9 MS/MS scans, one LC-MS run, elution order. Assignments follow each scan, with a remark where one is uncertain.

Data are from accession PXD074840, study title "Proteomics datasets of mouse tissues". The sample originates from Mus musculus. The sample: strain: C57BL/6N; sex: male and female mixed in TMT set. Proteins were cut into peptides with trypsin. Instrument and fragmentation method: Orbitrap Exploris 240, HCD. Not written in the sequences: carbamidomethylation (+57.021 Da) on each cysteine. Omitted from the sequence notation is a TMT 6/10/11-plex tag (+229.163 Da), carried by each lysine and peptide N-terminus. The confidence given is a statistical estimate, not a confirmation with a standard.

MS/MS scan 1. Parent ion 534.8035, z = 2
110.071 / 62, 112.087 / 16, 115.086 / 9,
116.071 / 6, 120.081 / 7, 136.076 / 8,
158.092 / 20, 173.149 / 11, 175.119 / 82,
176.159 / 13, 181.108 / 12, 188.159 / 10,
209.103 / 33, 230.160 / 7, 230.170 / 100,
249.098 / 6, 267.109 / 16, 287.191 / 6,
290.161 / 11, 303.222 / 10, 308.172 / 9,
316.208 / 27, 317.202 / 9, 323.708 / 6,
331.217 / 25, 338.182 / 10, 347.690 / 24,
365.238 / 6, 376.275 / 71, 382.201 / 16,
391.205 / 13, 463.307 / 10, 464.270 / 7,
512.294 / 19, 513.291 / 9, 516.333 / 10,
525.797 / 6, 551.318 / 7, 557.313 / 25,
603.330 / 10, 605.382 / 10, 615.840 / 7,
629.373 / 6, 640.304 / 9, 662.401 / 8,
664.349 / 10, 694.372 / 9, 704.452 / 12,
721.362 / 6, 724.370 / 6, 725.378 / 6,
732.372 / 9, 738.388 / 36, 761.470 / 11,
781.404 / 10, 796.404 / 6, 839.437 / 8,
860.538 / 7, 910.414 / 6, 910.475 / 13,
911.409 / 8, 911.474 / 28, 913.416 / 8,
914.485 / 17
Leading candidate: TPEHSIR - 90%
Assignments:
110.071 / 62 [imm. H], 112.087 / 16 [imm. R-17], 115.086 / 9 [?],
116.071 / 6 [?], 120.081 / 7 [?], 136.076 / 8 [?],
158.092 / 20 [y1-17], 173.149 / 11 [?], 175.119 / 82 [y1],
176.159 / 13 [?], 181.108 / 12 [?], 188.159 / 10 [?],
209.103 / 33 [?], 230.160 / 7 [?], 230.170 / 100 [intact tag],
249.098 / 6 [?], 267.109 / 16 [?], 287.191 / 6 [?],
290.161 / 11 [?], 303.222 / 10 [a1], 308.172 / 9 [?],
316.208 / 27 [?], 317.202 / 9 [?], 323.708 / 6 [?],
331.217 / 25 [b1], 338.182 / 10 [internal HSI], 347.690 / 24 [b4^2],
365.238 / 6 [?], 376.275 / 71 [?], 382.201 / 16 [b5-18^2],
391.205 / 13 [b5^2], 463.307 / 10 [?], 464.270 / 7 [?],
512.294 / 19 [y4], 513.291 / 9 [?], 516.333 / 10 [?],
525.797 / 6 [precursor-18^2], 551.318 / 7 [?], 557.313 / 25 [b3],
603.330 / 10 [?], 605.382 / 10 [?], 615.840 / 7 [?],
629.373 / 6 [?], 640.304 / 9 [?], 662.401 / 8 [?],
664.349 / 10 [?], 694.372 / 9 [b4], 704.452 / 12 [?],
721.362 / 6 [y6-17], 724.370 / 6 [?], 725.378 / 6 [?],
732.372 / 9 [?], 738.388 / 36 [y6], 761.470 / 11 [?],
781.404 / 10 [b5], 796.404 / 6 [?], 839.437 / 8 [?],
860.538 / 7 [?], 910.414 / 6 [?], 910.475 / 13 [?],
911.409 / 8 [?], 911.474 / 28 [?], 913.416 / 8 [?],
914.485 / 17 [?]

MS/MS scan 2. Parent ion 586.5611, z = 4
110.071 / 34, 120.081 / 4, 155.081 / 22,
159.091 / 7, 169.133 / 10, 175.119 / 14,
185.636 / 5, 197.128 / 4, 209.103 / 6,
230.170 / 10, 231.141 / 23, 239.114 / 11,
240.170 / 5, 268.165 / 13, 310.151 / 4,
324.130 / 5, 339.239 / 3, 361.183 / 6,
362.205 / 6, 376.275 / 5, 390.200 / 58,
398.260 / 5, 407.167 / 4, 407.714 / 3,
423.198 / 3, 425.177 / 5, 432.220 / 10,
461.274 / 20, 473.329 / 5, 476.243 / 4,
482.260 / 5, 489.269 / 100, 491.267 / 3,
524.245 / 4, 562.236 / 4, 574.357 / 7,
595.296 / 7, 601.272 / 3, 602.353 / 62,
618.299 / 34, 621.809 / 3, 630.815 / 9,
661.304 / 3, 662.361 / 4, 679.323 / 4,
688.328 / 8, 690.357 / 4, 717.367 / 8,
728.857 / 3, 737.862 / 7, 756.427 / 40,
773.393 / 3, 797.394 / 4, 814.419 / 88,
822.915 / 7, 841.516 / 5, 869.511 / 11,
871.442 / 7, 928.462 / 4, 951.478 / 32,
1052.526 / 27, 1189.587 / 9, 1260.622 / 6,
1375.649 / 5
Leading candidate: CVLPGLVDAHTHPVWAGER - 99%
Assignments:
110.071 / 34 [imm. H], 120.081 / 4 [?], 155.081 / 22 [internal PG],
159.091 / 7 [imm. W], 169.133 / 10 [internal PV-28], 175.119 / 14 [y1],
185.636 / 5 [?], 197.128 / 4 [internal PV], 209.103 / 6 [internal AH],
230.170 / 10 [intact tag], 231.141 / 23 [?], 239.114 / 11 [internal HT],
240.170 / 5 [?], 268.165 / 13 [internal LPG], 310.151 / 4 [internal AHT],
324.130 / 5 [internal DAH], 339.239 / 3 [?], 361.183 / 6 [y3],
362.205 / 6 [a1], 376.275 / 5 [?], 390.200 / 58 [b1],
398.260 / 5 [?], 407.167 / 4 [?], 407.714 / 3 [y7^2],
423.198 / 3 [internal VDAH], 425.177 / 5 [internal DAHT], 432.220 / 10 [y4],
461.274 / 20 [a2], 473.329 / 5 [?], 476.243 / 4 [y8^2],
482.260 / 5 [internal PGLVD], 489.269 / 100 [b2], 491.267 / 3 [?],
524.245 / 4 [?], 562.236 / 4 [?], 574.357 / 7 [a3],
595.296 / 7 [y10^2], 601.272 / 3 [y5-17], 602.353 / 62 [b3],
618.299 / 34 [y5], 621.809 / 3 [y11-18^2], 630.815 / 9 [y11^2],
661.304 / 3 [?], 662.361 / 4 [?], 679.323 / 4 [y12-18^2],
688.328 / 8 [y12^2], 690.357 / 4 [?], 717.367 / 8 [y6],
728.857 / 3 [y13-18^2], 737.862 / 7 [y13^2], 756.427 / 40 [b5],
773.393 / 3 [?], 797.394 / 4 [y7-17], 814.419 / 88 [y7],
822.915 / 7 [y15^2], 841.516 / 5 [a6], 869.511 / 11 [b6],
871.442 / 7 [y16^2], 928.462 / 4 [?], 951.478 / 32 [y8],
1052.526 / 27 [y9], 1189.587 / 9 [y10], 1260.622 / 6 [y11],
1375.649 / 5 [y12]

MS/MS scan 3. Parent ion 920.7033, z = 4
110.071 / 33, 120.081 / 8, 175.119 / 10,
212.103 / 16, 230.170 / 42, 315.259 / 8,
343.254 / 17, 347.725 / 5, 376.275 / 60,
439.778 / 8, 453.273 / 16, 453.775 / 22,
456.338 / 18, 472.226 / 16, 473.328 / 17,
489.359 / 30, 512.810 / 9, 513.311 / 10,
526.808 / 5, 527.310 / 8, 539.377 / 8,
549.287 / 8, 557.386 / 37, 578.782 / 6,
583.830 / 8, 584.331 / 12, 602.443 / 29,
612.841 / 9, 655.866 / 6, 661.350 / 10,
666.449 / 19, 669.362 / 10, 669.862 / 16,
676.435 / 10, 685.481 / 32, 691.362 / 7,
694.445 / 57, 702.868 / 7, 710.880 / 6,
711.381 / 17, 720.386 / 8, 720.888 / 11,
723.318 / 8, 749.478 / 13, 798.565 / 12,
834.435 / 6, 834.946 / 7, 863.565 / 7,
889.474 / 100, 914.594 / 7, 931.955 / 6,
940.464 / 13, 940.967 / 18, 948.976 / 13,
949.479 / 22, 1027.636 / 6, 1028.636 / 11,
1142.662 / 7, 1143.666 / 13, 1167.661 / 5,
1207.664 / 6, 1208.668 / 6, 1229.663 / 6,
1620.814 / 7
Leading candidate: ANEFHDVNCEVVAVSVDSHFSHLAWINTPR - 60%
Assignments:
110.071 / 33 [imm. H], 120.081 / 8 [imm. F], 175.119 / 10 [y1],
212.103 / 16 [?], 230.170 / 42 [intact tag], 315.259 / 8 [?],
343.254 / 17 [?], 347.725 / 5 [?], 376.275 / 60 [?],
439.778 / 8 [?], 453.273 / 16 [?], 453.775 / 22 [?],
456.338 / 18 [?], 472.226 / 16 [b6^2], 473.328 / 17 [?],
489.359 / 30 [?], 512.810 / 9 [?], 513.311 / 10 [?],
526.808 / 5 [?], 527.310 / 8 [?], 539.377 / 8 [?],
549.287 / 8 [?], 557.386 / 37 [?], 578.782 / 6 [b8^2],
583.830 / 8 [?], 584.331 / 12 [?], 602.443 / 29 [?],
612.841 / 9 [?], 655.866 / 6 [?], 661.350 / 10 [?],
666.449 / 19 [?], 669.362 / 10 [?], 669.862 / 16 [?],
676.435 / 10 [?], 685.481 / 32 [?], 691.362 / 7 [b4],
694.445 / 57 [?], 702.868 / 7 [?], 710.880 / 6 [?],
711.381 / 17 [?], 720.386 / 8 [?], 720.888 / 11 [?],
723.318 / 8 [b10^2], 749.478 / 13 [?], 798.565 / 12 [?],
834.435 / 6 [?], 834.946 / 7 [?], 863.565 / 7 [?],
889.474 / 100 [?], 914.594 / 7 [?], 931.955 / 6 [?],
940.464 / 13 [?], 940.967 / 18 [?], 948.976 / 13 [?],
949.479 / 22 [?], 1027.636 / 6 [?], 1028.636 / 11 [?],
1142.662 / 7 [?], 1143.666 / 13 [?], 1167.661 / 5 [?],
1207.664 / 6 [?], 1208.668 / 6 [?], 1229.663 / 6 [?],
1620.814 / 7 [?]
Probably co-isolated: IITHPNFNGNTLDNDIM[Oxidation]LIK, 3+, precursor 919.84. Ions: y1 376.275, b2 456.338, y2 489.359, b3 557.386, y3 602.443, b4 694.445, y4 749.478

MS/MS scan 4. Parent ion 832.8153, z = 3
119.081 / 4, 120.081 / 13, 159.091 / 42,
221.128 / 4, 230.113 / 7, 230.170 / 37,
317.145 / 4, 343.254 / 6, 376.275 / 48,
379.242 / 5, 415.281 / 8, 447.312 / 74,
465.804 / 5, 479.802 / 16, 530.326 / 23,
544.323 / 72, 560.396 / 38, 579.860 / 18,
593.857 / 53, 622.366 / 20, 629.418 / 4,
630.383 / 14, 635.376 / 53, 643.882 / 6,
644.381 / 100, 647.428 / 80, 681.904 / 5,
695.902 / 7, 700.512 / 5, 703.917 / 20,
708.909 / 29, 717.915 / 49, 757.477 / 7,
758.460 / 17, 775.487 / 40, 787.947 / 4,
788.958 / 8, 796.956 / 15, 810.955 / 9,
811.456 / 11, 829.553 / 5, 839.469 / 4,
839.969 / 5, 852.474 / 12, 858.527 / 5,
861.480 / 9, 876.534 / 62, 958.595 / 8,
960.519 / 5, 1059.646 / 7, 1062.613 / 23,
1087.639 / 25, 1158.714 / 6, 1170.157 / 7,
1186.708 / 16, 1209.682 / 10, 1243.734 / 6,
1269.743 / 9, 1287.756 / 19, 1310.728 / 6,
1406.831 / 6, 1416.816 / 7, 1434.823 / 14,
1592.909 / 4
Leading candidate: LKEEEVTFWTQSLAK - 99%
Assignments:
119.081 / 4 [?], 120.081 / 13 [imm. F], 159.091 / 42 [imm. W],
221.128 / 4 [?], 230.113 / 7 [internal TQ], 230.170 / 37 [intact tag],
317.145 / 4 [internal TQS], 343.254 / 6 [b1], 376.275 / 48 [y1],
379.242 / 5 [y5-18^2], 415.281 / 8 [b3^2], 447.312 / 74 [y2],
465.804 / 5 [?], 479.802 / 16 [b4^2], 530.326 / 23 [?],
544.323 / 72 [b5^2], 560.396 / 38 [y3], 579.860 / 18 [?],
593.857 / 53 [b6^2], 622.366 / 20 [?], 629.418 / 4 [y4-18],
630.383 / 14 [?], 635.376 / 53 [b7-18^2], 643.882 / 6 [?],
644.381 / 100 [b7^2], 647.428 / 80 [y4], 681.904 / 5 [?],
695.902 / 7 [?], 700.512 / 5 [b2], 703.917 / 20 [?],
708.909 / 29 [b8-18^2], 717.915 / 49 [b8^2], 757.477 / 7 [y5-18],
758.460 / 17 [y5-17], 775.487 / 40 [y5], 787.947 / 4 [?],
788.958 / 8 [?], 796.956 / 15 [?], 810.955 / 9 [b9^2],
811.456 / 11 [b9^2 13C], 829.553 / 5 [b3], 839.469 / 4 [?],
839.969 / 5 [?], 852.474 / 12 [b10-18^2], 858.527 / 5 [y6-18],
861.480 / 9 [b10^2], 876.534 / 62 [y6], 958.595 / 8 [b4],
960.519 / 5 [b12-17^2], 1059.646 / 7 [a5], 1062.613 / 23 [y7],
1087.639 / 25 [b5], 1158.714 / 6 [a6], 1170.157 / 7 [?],
1186.708 / 16 [b6], 1209.682 / 10 [y8], 1243.734 / 6 [?],
1269.743 / 9 [b7-18], 1287.756 / 19 [b7], 1310.728 / 6 [y9],
1406.831 / 6 [a8], 1416.816 / 7 [b8-18], 1434.823 / 14 [b8],
1592.909 / 4 [?]

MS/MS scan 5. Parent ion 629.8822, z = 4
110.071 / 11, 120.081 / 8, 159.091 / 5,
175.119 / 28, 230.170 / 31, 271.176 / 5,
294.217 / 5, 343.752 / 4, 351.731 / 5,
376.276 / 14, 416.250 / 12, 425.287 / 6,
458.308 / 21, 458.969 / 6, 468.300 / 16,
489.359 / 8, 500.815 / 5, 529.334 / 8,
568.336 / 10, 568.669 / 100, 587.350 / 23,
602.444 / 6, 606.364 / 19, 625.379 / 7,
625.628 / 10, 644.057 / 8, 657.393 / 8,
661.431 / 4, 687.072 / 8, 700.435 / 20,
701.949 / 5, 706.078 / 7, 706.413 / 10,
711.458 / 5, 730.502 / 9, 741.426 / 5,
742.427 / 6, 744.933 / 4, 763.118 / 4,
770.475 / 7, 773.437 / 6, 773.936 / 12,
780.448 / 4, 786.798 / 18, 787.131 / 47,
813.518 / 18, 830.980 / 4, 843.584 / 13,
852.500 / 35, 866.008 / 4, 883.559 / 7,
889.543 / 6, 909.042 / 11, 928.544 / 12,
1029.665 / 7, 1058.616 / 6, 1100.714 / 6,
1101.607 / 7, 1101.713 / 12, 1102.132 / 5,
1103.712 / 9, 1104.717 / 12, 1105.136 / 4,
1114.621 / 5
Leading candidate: KVTKEEWDIIEGLIR - 99%
Assignments:
110.071 / 11 [?], 120.081 / 8 [?], 159.091 / 5 [imm. W],
175.119 / 28 [y1], 230.170 / 31 [intact tag], 271.176 / 5 [y2-17],
294.217 / 5 [b1^2], 343.752 / 4 [b2^2], 351.731 / 5 [?],
376.276 / 14 [?], 416.250 / 12 [?], 425.287 / 6 [b5^3],
458.308 / 21 [y4], 458.969 / 6 [?], 468.300 / 16 [b6^3],
489.359 / 8 [?], 500.815 / 5 [?], 529.334 / 8 [?],
568.336 / 10 [?], 568.669 / 100 [b8^3], 587.350 / 23 [y5],
602.444 / 6 [?], 606.364 / 19 [b9^3], 625.379 / 7 [precursor-18^4],
625.628 / 10 [precursor-17^4], 644.057 / 8 [b10^3], 657.393 / 8 [?],
661.431 / 4 [?], 687.072 / 8 [b11^3], 700.435 / 20 [y6],
701.949 / 5 [b6^2], 706.078 / 7 [b12^3], 706.413 / 10 [b12^3 13C],
711.458 / 5 [?], 730.502 / 9 [?], 741.426 / 5 [?],
742.427 / 6 [?], 744.933 / 4 [?], 763.118 / 4 [?],
770.475 / 7 [?], 773.437 / 6 [?], 773.936 / 12 [?],
780.448 / 4 [?], 786.798 / 18 [?], 787.131 / 47 [?],
813.518 / 18 [y7], 830.980 / 4 [?], 843.584 / 13 [?],
852.500 / 35 [b8^2], 866.008 / 4 [?], 883.559 / 7 [?],
889.543 / 6 [?], 909.042 / 11 [b9^2], 928.544 / 12 [y8],
1029.665 / 7 [?], 1058.616 / 6 [b12^2], 1100.714 / 6 [?],
1101.607 / 7 [?], 1101.713 / 12 [?], 1102.132 / 5 [?],
1103.712 / 9 [?], 1104.717 / 12 [?], 1105.136 / 4 [?],
1114.621 / 5 [y9]

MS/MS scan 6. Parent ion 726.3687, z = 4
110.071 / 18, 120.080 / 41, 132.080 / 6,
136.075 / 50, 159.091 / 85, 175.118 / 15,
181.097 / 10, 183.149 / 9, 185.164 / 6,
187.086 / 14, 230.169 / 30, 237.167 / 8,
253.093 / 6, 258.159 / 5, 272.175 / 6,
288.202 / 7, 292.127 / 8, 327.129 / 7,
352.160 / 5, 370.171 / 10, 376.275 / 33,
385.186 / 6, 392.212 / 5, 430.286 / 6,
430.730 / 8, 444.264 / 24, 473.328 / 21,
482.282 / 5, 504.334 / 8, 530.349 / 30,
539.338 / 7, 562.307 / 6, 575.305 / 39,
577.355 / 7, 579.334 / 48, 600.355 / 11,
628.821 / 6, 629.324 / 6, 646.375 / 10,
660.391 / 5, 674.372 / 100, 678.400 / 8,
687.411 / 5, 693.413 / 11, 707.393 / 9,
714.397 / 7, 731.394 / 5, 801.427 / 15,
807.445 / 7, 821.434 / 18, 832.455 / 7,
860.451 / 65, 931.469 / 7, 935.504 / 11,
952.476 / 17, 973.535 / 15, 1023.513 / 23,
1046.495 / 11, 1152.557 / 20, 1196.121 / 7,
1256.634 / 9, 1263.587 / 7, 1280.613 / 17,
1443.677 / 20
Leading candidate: VDMVWIVGGSSVYQEAMNQPGHLR - 99%
Assignments:
110.071 / 18 [imm. H], 120.080 / 41 [?], 132.080 / 6 [?],
136.075 / 50 [imm. Y], 159.091 / 85 [imm. W], 175.118 / 15 [y1],
181.097 / 10 [?], 183.149 / 9 [?], 185.164 / 6 [?],
187.086 / 14 [?], 230.169 / 30 [intact tag], 237.167 / 8 [?],
253.093 / 6 [?], 258.159 / 5 [?], 272.175 / 6 [?],
288.202 / 7 [y2], 292.127 / 8 [internal YQ], 327.129 / 7 [?],
352.160 / 5 [?], 370.171 / 10 [?], 376.275 / 33 [?],
385.186 / 6 [?], 392.212 / 5 [?], 430.286 / 6 [?],
430.730 / 8 [?], 444.264 / 24 [b2], 473.328 / 21 [?],
482.282 / 5 [y4], 504.334 / 8 [?], 530.349 / 30 [?],
539.338 / 7 [?], 562.307 / 6 [y5-17], 575.305 / 39 [b3],
577.355 / 7 [?], 579.334 / 48 [y5], 600.355 / 11 [?],
628.821 / 6 [?], 629.324 / 6 [?], 646.375 / 10 [a4],
660.391 / 5 [?], 674.372 / 100 [b4], 678.400 / 8 [?],
687.411 / 5 [?], 693.413 / 11 [?], 707.393 / 9 [y6],
714.397 / 7 [?], 731.394 / 5 [?], 801.427 / 15 [?],
807.445 / 7 [?], 821.434 / 18 [y7], 832.455 / 7 [a5],
860.451 / 65 [b5], 931.469 / 7 [?], 935.504 / 11 [?],
952.476 / 17 [y8], 973.535 / 15 [b6], 1023.513 / 23 [y9],
1046.495 / 11 [?], 1152.557 / 20 [y10], 1196.121 / 7 [?],
1256.634 / 9 [?], 1263.587 / 7 [y11-17], 1280.613 / 17 [y11],
1443.677 / 20 [y12]

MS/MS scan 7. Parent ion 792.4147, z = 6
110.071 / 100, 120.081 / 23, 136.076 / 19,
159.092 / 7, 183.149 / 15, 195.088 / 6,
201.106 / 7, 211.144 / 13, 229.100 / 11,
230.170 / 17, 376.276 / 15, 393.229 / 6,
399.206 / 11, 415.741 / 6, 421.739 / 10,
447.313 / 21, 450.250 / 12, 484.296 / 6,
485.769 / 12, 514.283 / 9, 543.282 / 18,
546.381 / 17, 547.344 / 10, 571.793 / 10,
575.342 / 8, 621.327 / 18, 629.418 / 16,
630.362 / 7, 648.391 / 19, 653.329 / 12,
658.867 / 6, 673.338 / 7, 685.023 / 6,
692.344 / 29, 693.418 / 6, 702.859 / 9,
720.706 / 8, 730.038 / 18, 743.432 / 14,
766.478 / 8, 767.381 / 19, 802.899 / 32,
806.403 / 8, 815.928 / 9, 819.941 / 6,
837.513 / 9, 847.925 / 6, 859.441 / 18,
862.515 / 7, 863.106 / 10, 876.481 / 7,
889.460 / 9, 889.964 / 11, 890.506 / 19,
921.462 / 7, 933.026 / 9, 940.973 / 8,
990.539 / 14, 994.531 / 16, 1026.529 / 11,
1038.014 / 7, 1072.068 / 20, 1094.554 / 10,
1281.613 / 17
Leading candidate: AFVTHGGANGVYEAIYHGIPMIGIPLFGEQHDNIAHM[Oxidation]VAK - 90%
Assignments:
110.071 / 100 [imm. H], 120.081 / 23 [imm. F], 136.076 / 19 [imm. Y],
159.092 / 7 [?], 183.149 / 15 [?], 195.088 / 6 [?],
201.106 / 7 [?], 211.144 / 13 [?], 229.100 / 11 [?],
230.170 / 17 [intact tag], 376.276 / 15 [y1], 393.229 / 6 [b5^2],
399.206 / 11 [internal GIPM], 415.741 / 6 [y5^2], 421.739 / 10 [b6^2],
447.313 / 21 [y2], 450.250 / 12 [b7^2], 484.296 / 6 [?],
485.769 / 12 [b8^2], 514.283 / 9 [?], 543.282 / 18 [?],
546.381 / 17 [y3], 547.344 / 10 [b3], 571.793 / 10 [?],
575.342 / 8 [?], 621.327 / 18 [?], 629.418 / 16 [y4-64],
630.362 / 7 [?], 648.391 / 19 [b4], 653.329 / 12 [?],
658.867 / 6 [?], 673.338 / 7 [?], 685.023 / 6 [?],
692.344 / 29 [?], 693.418 / 6 [y4], 702.859 / 9 [?],
720.706 / 8 [?], 730.038 / 18 [?], 743.432 / 14 [?],
766.478 / 8 [y5-64], 767.381 / 19 [?], 802.899 / 32 [?],
806.403 / 8 [?], 815.928 / 9 [y13-64^2], 819.941 / 6 [?],
837.513 / 9 [y6-64], 847.925 / 6 [y13^2], 859.441 / 18 [?],
862.515 / 7 [?], 863.106 / 10 [?], 876.481 / 7 [?],
889.460 / 9 [y14-64^2], 889.964 / 11 [y14-64^2 13C], 890.506 / 19 [?],
921.462 / 7 [y14^2], 933.026 / 9 [?], 940.973 / 8 [?],
990.539 / 14 [?], 994.531 / 16 [y16-64^2], 1026.529 / 11 [y16^2],
1038.014 / 7 [?], 1072.068 / 20 [?], 1094.554 / 10 [?],
1281.613 / 17 [?]

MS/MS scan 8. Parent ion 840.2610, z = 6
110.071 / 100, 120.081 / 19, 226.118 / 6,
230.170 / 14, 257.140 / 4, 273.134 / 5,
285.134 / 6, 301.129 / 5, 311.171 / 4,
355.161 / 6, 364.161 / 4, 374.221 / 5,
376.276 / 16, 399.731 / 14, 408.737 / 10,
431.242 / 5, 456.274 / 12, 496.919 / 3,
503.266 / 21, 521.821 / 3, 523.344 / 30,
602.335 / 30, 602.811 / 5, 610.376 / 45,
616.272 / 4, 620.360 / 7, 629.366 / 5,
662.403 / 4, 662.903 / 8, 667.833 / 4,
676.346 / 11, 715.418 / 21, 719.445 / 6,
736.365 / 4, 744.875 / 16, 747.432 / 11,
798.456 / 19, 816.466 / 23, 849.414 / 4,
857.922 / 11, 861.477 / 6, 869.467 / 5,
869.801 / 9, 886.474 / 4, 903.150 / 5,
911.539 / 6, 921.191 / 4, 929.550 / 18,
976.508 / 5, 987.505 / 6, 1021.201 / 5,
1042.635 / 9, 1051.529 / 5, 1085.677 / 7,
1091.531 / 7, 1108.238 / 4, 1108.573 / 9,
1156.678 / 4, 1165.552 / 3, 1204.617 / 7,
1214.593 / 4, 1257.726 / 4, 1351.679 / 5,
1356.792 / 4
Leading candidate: GTDVITLLNTVHYDSDQFKTPQEFNPEHFLDDNHSFK - 99%
Assignments:
110.071 / 100 [imm. H], 120.081 / 19 [imm. F], 226.118 / 6 [internal PQ],
230.170 / 14 [intact tag], 257.140 / 4 [internal HF-28], 273.134 / 5 [internal HY-28],
285.134 / 6 [internal HF], 301.129 / 5 [internal HY], 311.171 / 4 [?],
355.161 / 6 [internal PQE], 364.161 / 4 [internal PEH], 374.221 / 5 [y4^2],
376.276 / 16 [y1], 399.731 / 14 [?], 408.737 / 10 [?],
431.242 / 5 [y5^2], 456.274 / 12 [?], 496.919 / 3 [y10^3],
503.266 / 21 [b3], 521.821 / 3 [?], 523.344 / 30 [y2],
602.335 / 30 [b4], 602.811 / 5 [y8^2], 610.376 / 45 [y3],
616.272 / 4 [internal PQEFN], 620.360 / 7 [?], 629.366 / 5 [?],
662.403 / 4 [?], 662.903 / 8 [?], 667.833 / 4 [y9-17^2],
676.346 / 11 [y9^2], 715.418 / 21 [b5], 719.445 / 6 [?],
736.365 / 4 [y10-17^2], 744.875 / 16 [y10^2], 747.432 / 11 [y4],
798.456 / 19 [b6-18], 816.466 / 23 [b6], 849.414 / 4 [y12-17^2],
857.922 / 11 [y12^2], 861.477 / 6 [y5], 869.467 / 5 [b19^3],
869.801 / 9 [b19^3 13C], 886.474 / 4 [b14^2], 903.150 / 5 [b20^3],
911.539 / 6 [b7-18], 921.191 / 4 [?], 929.550 / 18 [b7],
976.508 / 5 [y6], 987.505 / 6 [b16^2], 1021.201 / 5 [b23^3],
1042.635 / 9 [b8], 1051.529 / 5 [b17^2], 1085.677 / 7 [?],
1091.531 / 7 [y7], 1108.238 / 4 [b25^3], 1108.573 / 9 [b25^3 13C],
1156.678 / 4 [b9], 1165.552 / 3 [y17^2], 1204.617 / 7 [y8],
1214.593 / 4 [?], 1257.726 / 4 [b10], 1351.679 / 5 [y9],
1356.792 / 4 [b11]

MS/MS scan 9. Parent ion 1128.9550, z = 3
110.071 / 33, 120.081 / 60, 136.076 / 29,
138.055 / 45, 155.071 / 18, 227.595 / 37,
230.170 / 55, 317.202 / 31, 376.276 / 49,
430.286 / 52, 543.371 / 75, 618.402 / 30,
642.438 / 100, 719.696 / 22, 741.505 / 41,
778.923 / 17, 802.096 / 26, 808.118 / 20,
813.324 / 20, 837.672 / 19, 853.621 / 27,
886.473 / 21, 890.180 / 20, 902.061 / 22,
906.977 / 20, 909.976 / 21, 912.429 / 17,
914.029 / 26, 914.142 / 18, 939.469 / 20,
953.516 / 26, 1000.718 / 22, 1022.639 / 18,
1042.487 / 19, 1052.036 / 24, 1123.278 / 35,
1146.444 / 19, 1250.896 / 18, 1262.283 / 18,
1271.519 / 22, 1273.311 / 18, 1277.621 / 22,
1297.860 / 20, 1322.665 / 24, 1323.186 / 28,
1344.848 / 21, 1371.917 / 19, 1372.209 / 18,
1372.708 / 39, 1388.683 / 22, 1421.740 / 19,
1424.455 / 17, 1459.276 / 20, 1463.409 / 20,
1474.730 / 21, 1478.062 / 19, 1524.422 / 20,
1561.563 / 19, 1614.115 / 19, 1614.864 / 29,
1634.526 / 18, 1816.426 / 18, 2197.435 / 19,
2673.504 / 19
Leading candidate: SLIVVSGPWVAFEQSAFRGEMFVLEK - 90%
Assignments:
110.071 / 33 [?], 120.081 / 60 [imm. F], 136.076 / 29 [?],
138.055 / 45 [?], 155.071 / 18 [?], 227.595 / 37 [?],
230.170 / 55 [intact tag], 317.202 / 31 [b1], 376.276 / 49 [y1],
430.286 / 52 [b2], 543.371 / 75 [b3], 618.402 / 30 [y3],
642.438 / 100 [b4], 719.696 / 22 [?], 741.505 / 41 [b5],
778.923 / 17 [?], 802.096 / 26 [?], 808.118 / 20 [?],
813.324 / 20 [?], 837.672 / 19 [?], 853.621 / 27 [?],
886.473 / 21 [?], 890.180 / 20 [?], 902.061 / 22 [?],
906.977 / 20 [?], 909.976 / 21 [?], 912.429 / 17 [?],
914.029 / 26 [?], 914.142 / 18 [?], 939.469 / 20 [?],
953.516 / 26 [?], 1000.718 / 22 [?], 1022.639 / 18 [?],
1042.487 / 19 [?], 1052.036 / 24 [?], 1123.278 / 35 [precursor-17^3],
1146.444 / 19 [?], 1250.896 / 18 [?], 1262.283 / 18 [?],
1271.519 / 22 [?], 1273.311 / 18 [?], 1277.621 / 22 [?],
1297.860 / 20 [?], 1322.665 / 24 [y21^2], 1323.186 / 28 [?],
1344.848 / 21 [?], 1371.917 / 19 [?], 1372.209 / 18 [y22^2],
1372.708 / 39 [y22^2 13C], 1388.683 / 22 [?], 1421.740 / 19 [y23^2],
1424.455 / 17 [?], 1459.276 / 20 [?], 1463.409 / 20 [?],
1474.730 / 21 [?], 1478.062 / 19 [?], 1524.422 / 20 [?],
1561.563 / 19 [?], 1614.115 / 19 [?], 1614.864 / 29 [?],
1634.526 / 18 [?], 1816.426 / 18 [?], 2197.435 / 19 [?],
2673.504 / 19 [?]